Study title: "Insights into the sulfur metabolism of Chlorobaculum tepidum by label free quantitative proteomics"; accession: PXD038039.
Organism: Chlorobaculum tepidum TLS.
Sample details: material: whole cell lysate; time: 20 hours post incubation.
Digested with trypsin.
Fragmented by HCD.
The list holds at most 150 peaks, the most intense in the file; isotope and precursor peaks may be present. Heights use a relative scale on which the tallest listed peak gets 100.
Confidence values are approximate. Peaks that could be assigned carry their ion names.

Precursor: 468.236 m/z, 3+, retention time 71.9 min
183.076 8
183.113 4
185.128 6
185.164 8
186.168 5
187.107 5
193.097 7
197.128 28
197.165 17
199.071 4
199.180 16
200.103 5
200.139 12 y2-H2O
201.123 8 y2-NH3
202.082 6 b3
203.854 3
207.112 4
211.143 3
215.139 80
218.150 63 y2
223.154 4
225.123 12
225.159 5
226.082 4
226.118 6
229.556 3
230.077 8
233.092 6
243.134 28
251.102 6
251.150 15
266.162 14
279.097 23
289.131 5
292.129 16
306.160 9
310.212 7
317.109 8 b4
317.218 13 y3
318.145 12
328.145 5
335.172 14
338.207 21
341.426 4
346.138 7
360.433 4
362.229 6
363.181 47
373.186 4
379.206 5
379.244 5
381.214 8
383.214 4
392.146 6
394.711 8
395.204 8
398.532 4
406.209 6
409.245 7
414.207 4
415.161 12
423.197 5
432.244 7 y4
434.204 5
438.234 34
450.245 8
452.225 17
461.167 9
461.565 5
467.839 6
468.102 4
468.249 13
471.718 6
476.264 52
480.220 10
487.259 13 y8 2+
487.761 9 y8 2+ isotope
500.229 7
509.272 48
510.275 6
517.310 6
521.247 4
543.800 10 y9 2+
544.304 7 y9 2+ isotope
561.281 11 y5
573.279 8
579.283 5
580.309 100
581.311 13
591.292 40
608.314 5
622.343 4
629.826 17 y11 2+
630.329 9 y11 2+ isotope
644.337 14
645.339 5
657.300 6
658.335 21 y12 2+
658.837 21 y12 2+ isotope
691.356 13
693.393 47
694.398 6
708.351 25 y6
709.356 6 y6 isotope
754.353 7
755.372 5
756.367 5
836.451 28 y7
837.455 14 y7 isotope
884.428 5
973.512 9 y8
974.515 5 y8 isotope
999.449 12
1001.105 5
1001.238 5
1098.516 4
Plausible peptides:
1) SGGDLHKFEDVAK: 0.99
Elemental formula: C61H95N17O21
Backbone bonds with an ion: 11 of 12
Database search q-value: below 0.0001
Source protein: Multidrug resistance protein, AcrB/AcrD family (CT1287, Q8KCX0)
Precursor neutral mass: 1401.686 Da
Looks chimeric with: ELIAAGYAK, charge 2, m/z 468.26; its peaks: b2 243.134, y3 381.214, y4 438.234, y5 509.272, y6 580.309, y7 693.393